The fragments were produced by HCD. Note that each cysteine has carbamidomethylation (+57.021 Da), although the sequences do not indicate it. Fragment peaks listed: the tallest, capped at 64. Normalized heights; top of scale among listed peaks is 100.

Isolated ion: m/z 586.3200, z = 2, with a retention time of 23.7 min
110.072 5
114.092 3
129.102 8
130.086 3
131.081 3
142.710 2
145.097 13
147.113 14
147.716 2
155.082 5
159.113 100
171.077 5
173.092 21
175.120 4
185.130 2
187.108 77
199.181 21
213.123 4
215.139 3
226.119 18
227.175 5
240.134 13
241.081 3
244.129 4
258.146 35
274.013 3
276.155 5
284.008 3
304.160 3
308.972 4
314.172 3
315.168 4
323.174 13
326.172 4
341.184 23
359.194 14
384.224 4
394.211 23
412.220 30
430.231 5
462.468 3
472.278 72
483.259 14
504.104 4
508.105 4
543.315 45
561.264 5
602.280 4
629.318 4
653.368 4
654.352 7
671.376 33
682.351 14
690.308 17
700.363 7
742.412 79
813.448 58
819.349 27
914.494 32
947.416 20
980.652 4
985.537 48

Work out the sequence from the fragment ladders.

The precursor at m/z 586.3200, charge 2+, has a neutral mass of 1170.625 Da.

From a start of water plus a proton (19.018), the y ions read from the C-terminal end:
y1 147.113: +128.095 = K
y2 276.155: +129.042 = E
y4 472.278: +196.123 = possibly P + V (order not shown)
y5 543.315: +71.037 = A
y6 671.376: +128.061 = Q
y7 742.412: +71.036 = A
y8 813.448: +71.036 = A
y9 914.494: +101.046 = T
y10 985.537: +71.043 = A
Final y -> MH+: 186.10 = possibly W, or S + V (order not shown)

b series (read from the N-terminus; start 1.007, a proton):
b2 187.108: +186.101 = possibly S + V (order not shown)
b3 258.146: +71.038 = A
b4 359.194: +101.048 = T
b5 430.231: +71.037 = A
b(n) 700.363: +270.132 = possibly N + R (order not shown)

These steps get as far as [gap 186.101]ATAAQA[gap 196.123]EK, leaving the gaps open.

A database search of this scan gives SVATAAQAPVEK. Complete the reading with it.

186.101 = SV (calculated 186.100)
196.123 = PV (calculated 196.121)
The peptide's calculated mass is 1170.624 Da.

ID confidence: 99%
What each peak is: [(129.102, "y(1)-H2O"), (130.086, "y(1)-NH3"), (145.097, "int. AT-CO"), (147.113, "y(1)"), (155.082, "int. AT-H2O"), (159.113, "a(2)"), (173.092, "int. AT"), (187.108, "b(2)"), (226.119, "int. ATA-H2O"), (240.134, "b(3)-H2O"), (244.129, "int. ATA"), (258.146, "b(3)"), (276.155, "y(2)"), (315.168, "int. ATAA"), (326.172, "int. PVE"), (341.184, "b(4)-H2O"), (359.194, "b(4)"), (412.220, "b(5)-H2O"), (430.231, "b(5)"), (472.278, "y(4)"), (483.259, "b(6)-H2O"), (543.315, "y(5)"), (653.368, "y(6)-H2O"), (654.352, "y(6)-NH3"), (671.376, "y(6)"), (682.351, "b(8)-H2O"), (700.363, "b(8)"), (742.412, "y(7)"), (813.448, "y(8)"), (914.494, "y(9)"), (985.537, "y(10)")]